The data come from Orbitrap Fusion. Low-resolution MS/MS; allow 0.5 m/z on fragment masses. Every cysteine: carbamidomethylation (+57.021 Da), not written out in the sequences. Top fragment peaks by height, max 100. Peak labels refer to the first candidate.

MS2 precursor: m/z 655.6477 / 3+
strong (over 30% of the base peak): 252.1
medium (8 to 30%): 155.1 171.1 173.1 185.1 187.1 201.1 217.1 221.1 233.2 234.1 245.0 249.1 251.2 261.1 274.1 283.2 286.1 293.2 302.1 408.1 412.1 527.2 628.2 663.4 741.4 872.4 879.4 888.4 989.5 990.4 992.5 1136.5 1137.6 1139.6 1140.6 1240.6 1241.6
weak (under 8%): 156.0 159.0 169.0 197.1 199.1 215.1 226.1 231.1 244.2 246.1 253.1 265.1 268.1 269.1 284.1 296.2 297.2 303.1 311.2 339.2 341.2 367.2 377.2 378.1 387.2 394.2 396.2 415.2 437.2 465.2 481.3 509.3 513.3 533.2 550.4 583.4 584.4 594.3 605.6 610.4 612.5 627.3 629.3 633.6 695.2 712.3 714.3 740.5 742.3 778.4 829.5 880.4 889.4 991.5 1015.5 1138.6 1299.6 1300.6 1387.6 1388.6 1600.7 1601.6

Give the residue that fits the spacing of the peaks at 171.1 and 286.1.
The match is aspartate (D): gap 115.0, residue mass 115.0.

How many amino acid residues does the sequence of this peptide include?
Number of residues: 16.

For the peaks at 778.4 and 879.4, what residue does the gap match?
The spacing of 101.0 matches threonine (T), whose residue mass is 101.0.

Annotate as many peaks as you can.
155.1 y1
171.1 b2
234.1 y2-H2O
252.1 y2
268.1 b3-H2O
286.1 b3
367.2 y3
387.2 a4
415.2 b4
594.3 b10^2
663.4 y5
778.4 y6
879.4 y7
880.4 y7 M+1
992.5 y8
1139.6 y9
1140.6 y9 M+1
1240.6 y10
1241.6 y10 M+1
1387.6 y11
1388.6 y11 M+1

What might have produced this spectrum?
  IGDEYFTFITDCK(+8)DPK(+8) (0.99)

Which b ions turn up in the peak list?
b2, b3, b4 and b10.

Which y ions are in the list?
y1, y2, y3, y5, y6, y7, y8, y9, y10 and y11.

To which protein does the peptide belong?
T-complex protein 1 subunit gamma (CCT3, P49368), residues 355 to 370.